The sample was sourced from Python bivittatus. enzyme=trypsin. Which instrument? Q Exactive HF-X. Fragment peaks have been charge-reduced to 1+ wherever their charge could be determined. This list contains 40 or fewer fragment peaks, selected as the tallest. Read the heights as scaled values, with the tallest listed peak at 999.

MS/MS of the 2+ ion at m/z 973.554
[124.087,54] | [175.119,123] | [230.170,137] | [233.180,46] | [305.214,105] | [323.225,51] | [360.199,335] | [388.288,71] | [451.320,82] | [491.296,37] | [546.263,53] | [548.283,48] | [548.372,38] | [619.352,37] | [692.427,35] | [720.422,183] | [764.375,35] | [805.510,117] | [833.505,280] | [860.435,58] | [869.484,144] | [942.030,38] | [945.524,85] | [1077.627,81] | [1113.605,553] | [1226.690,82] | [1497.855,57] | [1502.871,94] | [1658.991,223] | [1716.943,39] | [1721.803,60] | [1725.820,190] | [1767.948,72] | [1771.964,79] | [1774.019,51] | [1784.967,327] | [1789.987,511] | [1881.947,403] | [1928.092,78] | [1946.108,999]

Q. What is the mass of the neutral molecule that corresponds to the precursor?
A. 1945.093 Da, the result of (m/z minus 1.00728) times 2.

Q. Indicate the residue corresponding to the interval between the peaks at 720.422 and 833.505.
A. The separation is 113.083, consistent with leucine or isoleucine (L/I) at residue mass 113.084.

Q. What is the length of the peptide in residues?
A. The peptide has 15 residues.

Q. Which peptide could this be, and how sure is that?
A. ATDK[TMTpro]LPFPIIADANR
Estimated confidence: 99%

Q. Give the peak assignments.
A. 175.119 is y1, 305.214 is whole tag, 360.199 is y3, 546.263 is y5, 692.427 is a4, 720.422 is b4, 805.510 is a5, 833.505 is b5, 869.484 is y8, 1077.627 is b7, 1113.605 is y10, 1226.690 is y11, 1658.991 is y12, 1774.019 is y13, 1946.108 is precursor

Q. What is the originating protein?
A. Peroxiredoxin-6 (PRDX6, A0A9F2N7J1), residues 93 to 107.

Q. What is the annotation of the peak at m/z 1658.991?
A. You are looking at y12 at m/z 1658.991, which corresponds to the last 12 residues (KLPFPIIADANR), charge 1+.

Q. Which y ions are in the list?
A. y1, y3, y5, y8, y10, y11, y12 and y13.